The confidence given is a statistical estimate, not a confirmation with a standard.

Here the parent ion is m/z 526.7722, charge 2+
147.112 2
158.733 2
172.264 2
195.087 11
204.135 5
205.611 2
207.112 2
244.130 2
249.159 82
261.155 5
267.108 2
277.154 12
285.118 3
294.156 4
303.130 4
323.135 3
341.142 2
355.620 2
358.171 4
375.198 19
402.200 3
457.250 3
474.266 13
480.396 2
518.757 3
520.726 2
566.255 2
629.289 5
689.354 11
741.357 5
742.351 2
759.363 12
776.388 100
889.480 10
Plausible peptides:
1. YISSQVNNK (confident)
PTMs: none; Chemical formula: C45H73N13O16; Precursor error: +0.0 ppm; Intensity explained: 82%; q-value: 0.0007; Measured neutral mass: 1051.530 Da; Order not fixed by the main ion series: S4-Q5
What each peak is: 147.112 (y1) | 244.130 (y2-17) | 249.159 (a2) | 261.155 (y2) | 277.154 (b2) | 285.118 (internal SSQ-18) | 303.130 (internal SSQ) | 358.171 (y3-17) | 375.198 (y3) | 402.200 (internal SSQV) | 474.266 (y4) | 689.354 (y6) | 759.363 (y7-17) | 776.388 (y7) | 889.480 (y8)

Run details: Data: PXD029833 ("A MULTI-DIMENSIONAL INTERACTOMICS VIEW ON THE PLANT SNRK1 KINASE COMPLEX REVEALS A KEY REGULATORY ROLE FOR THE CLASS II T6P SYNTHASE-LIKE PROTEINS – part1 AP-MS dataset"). The biological material was derived from Arabidopsis thaliana. Proteolysis: trypsin.